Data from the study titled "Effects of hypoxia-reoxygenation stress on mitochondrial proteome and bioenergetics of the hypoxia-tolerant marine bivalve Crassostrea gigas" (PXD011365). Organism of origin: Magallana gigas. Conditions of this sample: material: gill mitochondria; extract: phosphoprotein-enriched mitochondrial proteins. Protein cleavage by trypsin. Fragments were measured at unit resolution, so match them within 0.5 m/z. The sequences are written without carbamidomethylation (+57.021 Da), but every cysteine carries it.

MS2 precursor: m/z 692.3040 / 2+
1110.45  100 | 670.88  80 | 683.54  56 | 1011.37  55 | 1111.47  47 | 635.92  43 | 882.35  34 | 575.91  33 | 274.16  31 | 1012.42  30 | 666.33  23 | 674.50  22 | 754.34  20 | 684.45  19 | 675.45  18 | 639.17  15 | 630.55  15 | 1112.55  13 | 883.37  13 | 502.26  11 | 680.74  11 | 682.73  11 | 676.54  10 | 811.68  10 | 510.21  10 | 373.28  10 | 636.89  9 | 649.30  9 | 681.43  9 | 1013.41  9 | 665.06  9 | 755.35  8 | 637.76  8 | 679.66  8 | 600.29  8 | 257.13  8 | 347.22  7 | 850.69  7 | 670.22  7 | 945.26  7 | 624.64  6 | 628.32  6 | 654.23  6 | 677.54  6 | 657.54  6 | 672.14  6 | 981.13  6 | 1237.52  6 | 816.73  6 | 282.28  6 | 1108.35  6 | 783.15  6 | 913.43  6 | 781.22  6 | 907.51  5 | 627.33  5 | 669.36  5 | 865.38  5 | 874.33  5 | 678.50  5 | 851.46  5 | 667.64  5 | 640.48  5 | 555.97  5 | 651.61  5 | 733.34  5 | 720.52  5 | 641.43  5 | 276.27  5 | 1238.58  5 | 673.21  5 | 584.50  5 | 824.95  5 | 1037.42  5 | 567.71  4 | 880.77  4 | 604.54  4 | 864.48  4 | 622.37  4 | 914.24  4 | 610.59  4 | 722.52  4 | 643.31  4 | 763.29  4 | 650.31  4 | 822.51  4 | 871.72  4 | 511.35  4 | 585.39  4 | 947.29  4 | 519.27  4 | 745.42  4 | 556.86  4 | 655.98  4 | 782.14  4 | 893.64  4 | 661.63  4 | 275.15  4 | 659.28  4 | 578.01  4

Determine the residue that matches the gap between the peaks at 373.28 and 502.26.
The gap comes to 128.98. The residue that fits is glutamate (E), residue mass 129.04.

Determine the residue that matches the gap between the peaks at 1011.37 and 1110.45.
The residue mass of valine (V) is 99.07, which matches the gap of 99.08.

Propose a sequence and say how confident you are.
ICVEQDEYAEK, 90%

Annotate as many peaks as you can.
y2: 276.27
y3: 347.22
y4: 510.21
y5: 639.17
y6: 754.34
y7: 882.35
y8: 1011.37
y9: 1110.45
y10 2+: 635.92
b2: 274.16
b3: 373.28
b4: 502.26
b6: 745.42
b7: 874.33
b8: 1037.42
b9: 1108.35
b10: 1237.52
y7-NH3: 865.38
prec-H2O 2+: 683.54
y4 isotope: 511.35
y6 isotope: 755.35
y7 isotope: 883.37
y8 isotope: 1012.42
y9 isotope: 1111.47
b10 isotope: 1238.58